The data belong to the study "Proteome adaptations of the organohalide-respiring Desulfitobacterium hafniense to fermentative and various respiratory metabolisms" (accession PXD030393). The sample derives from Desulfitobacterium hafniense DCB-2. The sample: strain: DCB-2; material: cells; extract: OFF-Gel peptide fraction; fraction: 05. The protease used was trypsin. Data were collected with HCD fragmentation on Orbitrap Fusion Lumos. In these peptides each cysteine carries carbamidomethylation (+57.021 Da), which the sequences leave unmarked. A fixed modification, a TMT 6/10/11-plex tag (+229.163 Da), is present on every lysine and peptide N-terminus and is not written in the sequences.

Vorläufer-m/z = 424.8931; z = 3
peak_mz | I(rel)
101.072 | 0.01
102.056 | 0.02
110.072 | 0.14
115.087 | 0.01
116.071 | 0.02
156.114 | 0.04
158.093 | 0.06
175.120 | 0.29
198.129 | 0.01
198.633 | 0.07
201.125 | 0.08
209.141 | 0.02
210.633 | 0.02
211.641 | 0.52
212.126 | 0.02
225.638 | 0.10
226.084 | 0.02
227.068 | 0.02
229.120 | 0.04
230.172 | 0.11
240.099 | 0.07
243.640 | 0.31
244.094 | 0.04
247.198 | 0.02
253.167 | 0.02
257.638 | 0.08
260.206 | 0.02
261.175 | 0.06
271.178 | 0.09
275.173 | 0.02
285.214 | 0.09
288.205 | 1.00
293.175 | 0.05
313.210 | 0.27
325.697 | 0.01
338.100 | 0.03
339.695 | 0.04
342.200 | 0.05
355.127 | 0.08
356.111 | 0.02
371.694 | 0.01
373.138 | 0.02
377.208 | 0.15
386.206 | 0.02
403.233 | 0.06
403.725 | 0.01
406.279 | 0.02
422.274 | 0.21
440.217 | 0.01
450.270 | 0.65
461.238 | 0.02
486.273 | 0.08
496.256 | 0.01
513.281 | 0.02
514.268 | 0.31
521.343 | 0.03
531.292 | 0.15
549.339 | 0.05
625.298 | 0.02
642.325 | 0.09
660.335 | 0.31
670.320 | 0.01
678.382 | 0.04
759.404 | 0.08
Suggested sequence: M(ox)HVEQDIR
Assignment confidence: confident
Not ruled out: n/a
Modifications: oxidation on M1
Elemental formula: C50[13C]4H90N15[15N]O17S
Explained intensity: 64%
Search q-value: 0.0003
Protein match: IstB domain protein ATP-binding protein (Dhaf_2785, B8FX90)
Residues: 255-262
Organism: Desulfitobacterium hafniense
Ions assigned: immonium Q = 101.072, immonium E = 102.056, immonium H = 110.072, y1-NH3 = 158.093, y1 = 175.120, VE-CO internal = 201.125, VE internal = 229.120, whole tag = 230.172, QD internal = 244.094, b2^2 = 257.638, y2-NH3 = 271.178, y2 = 288.205, EQD-H2O internal = 355.127, b4^2 = 371.694, EQD internal = 373.138, b1 = 377.208, y3-NH3 = 386.206, y3 = 403.233, b2-CH4SO = 450.270, a2 = 486.273, b2-H2O = 496.256, y4-H2O = 513.281, b2 = 514.268, y4 = 531.292, b3-CH4SO = 549.339, y5-H2O = 642.325, y5 = 660.335, b4-CH4SO = 678.382, y6 = 759.404